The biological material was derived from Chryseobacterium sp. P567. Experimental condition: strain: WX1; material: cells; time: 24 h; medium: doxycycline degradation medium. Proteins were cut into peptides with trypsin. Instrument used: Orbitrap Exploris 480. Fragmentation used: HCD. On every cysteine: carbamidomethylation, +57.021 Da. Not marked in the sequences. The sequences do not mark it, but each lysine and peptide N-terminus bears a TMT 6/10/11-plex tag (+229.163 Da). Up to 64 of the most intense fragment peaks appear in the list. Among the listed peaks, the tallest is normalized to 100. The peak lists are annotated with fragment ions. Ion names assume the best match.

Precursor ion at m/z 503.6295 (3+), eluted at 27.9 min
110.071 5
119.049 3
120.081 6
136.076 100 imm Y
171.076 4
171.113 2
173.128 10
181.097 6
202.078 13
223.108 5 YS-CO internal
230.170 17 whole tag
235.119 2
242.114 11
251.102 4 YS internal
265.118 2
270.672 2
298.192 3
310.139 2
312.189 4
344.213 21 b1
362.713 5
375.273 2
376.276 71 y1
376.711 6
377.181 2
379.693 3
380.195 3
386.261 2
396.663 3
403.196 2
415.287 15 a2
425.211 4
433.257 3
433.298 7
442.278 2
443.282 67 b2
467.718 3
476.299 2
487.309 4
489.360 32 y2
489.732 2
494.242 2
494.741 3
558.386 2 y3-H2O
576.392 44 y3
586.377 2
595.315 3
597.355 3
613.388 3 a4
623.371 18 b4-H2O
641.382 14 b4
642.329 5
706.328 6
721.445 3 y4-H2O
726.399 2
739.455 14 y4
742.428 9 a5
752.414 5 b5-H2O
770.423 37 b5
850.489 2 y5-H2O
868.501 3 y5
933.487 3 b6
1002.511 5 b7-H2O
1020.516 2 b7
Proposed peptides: {"NVPTEYSIK": "99%"}
Mods: only the fixed ones
Elemental formula: C63[13C]8H115N13[15N]2O20
Theoretical neutral mass: 1507.8652 Da